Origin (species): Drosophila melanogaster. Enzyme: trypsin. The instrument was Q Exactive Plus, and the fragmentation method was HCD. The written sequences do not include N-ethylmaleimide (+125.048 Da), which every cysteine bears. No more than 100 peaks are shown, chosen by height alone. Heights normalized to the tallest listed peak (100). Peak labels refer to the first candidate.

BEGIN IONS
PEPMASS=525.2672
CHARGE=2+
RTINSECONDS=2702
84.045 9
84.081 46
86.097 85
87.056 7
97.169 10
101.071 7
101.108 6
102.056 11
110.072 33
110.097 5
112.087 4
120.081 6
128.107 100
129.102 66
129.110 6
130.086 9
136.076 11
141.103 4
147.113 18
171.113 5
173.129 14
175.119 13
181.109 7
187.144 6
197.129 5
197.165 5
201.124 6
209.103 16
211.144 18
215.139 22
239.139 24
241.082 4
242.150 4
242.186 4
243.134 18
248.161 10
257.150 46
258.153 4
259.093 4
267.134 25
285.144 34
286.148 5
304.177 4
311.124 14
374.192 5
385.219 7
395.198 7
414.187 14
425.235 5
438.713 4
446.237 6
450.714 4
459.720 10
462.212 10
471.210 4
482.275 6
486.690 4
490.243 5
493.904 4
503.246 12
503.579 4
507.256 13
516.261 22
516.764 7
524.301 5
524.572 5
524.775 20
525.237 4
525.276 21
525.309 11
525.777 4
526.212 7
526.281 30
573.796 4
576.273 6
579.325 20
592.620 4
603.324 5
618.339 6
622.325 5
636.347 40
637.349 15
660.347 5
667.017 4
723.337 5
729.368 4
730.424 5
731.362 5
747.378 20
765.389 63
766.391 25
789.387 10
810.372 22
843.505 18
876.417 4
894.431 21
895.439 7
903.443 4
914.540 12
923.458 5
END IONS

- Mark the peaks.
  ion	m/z
immonium E-H2O	84.045
immonium K-NH3	84.081
immonium L/I	86.097
immonium K	101.108
immonium E	102.056
immonium H	110.072
a1	128.107
y1-H2O	129.102
a1+i	129.110
y1-NH3	130.086
y1	147.113
internal-EE-H2O	241.082
y2	248.161
a2	257.150
a2+i	258.153
internal-EE	259.093
b2-H2O	267.134
b2	285.144
b2+i	286.148
y7-H2O^2	374.192
y3	385.219
b3	414.187
y8-H2O^2	438.713
b4	471.210
y4	482.275
prec-H2O^2	516.261
prec-H2O^2+i	516.764
y5	579.325
y6-H2O	618.339
y6	636.347
y6+i	637.349
y7-H2O	747.378
y7	765.389
y7+i	766.391
y8-H2O	876.417
y8	894.431
y8+i	895.439

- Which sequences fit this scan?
  [+42.0106]-LEEGPPHTK (probable)

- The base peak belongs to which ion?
  That's a1 at m/z 128.107, in other words the first residue (L), charge 1+, minus CO.